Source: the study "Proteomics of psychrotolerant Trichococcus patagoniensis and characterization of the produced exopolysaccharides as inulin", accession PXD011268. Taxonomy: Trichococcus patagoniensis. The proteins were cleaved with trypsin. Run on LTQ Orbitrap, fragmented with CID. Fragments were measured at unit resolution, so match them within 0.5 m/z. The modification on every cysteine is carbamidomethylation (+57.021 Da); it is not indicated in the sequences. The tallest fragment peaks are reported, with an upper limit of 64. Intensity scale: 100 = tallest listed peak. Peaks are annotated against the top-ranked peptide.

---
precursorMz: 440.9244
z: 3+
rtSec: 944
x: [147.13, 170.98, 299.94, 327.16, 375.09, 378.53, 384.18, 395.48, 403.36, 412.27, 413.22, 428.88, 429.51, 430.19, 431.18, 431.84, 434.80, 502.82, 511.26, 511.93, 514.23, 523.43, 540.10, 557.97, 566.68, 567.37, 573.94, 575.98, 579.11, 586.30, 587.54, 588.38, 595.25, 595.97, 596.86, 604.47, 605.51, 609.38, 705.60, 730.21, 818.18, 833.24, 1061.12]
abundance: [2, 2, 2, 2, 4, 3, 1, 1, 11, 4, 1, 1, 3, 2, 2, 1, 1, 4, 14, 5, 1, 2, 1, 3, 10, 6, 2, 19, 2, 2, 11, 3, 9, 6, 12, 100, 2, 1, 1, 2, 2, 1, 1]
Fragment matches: y3 +VEK = 375.09, y7^2 = 429.51, y8^2 +Y = 511.26, y9^2 +E = 575.98, y10^2 +G = 604.47, y10^3 = 403.36, b2 +LG = 170.98, b9^2 = 523.43, b10^2 +E = 587.54, y9-18^2 = 566.68, y10-18^2 = 595.25
Top hit: LGEYKNLKVEK
Probability: 99%
Next best: none
PTMs: none | Formula: C60H101N15O18 | Bonds covered: 7 of 10 | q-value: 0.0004 | Protein: Trigger factor (tig, A0A2T5ILQ5) | Location: 118-128 | Organism: Trichococcus patagoniensis | Observed mass: 1319.751 Da